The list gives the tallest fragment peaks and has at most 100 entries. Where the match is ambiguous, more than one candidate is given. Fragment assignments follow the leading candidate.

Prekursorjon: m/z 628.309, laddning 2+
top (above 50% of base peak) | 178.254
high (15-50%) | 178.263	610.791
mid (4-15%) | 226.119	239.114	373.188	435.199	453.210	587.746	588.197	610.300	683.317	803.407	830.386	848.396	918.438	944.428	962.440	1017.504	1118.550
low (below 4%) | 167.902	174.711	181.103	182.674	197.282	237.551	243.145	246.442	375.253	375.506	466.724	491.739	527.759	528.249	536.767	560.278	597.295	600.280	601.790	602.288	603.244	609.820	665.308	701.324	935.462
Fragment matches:
803.407,y_6
918.438,y_7
1017.504,y_8
1118.550,y_9
239.114,b_2
453.210,b_4
600.280,b_5
701.324,b_6
848.396,b_7
962.440,b_8
435.199,b_4-H2O
683.317,b_6-H2O
830.386,b_7-H2O
944.428,b_8-H2O
536.767,b_9-H2O²⁺
Best match: HTVDFTFNKF [99%]
Formula: C60H82N14O16
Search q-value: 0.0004
Protein match: Integrin beta-5 (ITGB5, P18084)
Position in protein: 781-790
Measured neutral mass: 1254.603 Da
Stretches of unproven order: K9-F10

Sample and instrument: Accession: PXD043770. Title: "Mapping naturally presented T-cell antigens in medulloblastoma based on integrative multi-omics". The sample was taken from Homo sapiens. The peptides were not produced by a protease digestion step. Fragmentation by CID; spectra measured on Orbitrap Fusion Lumos.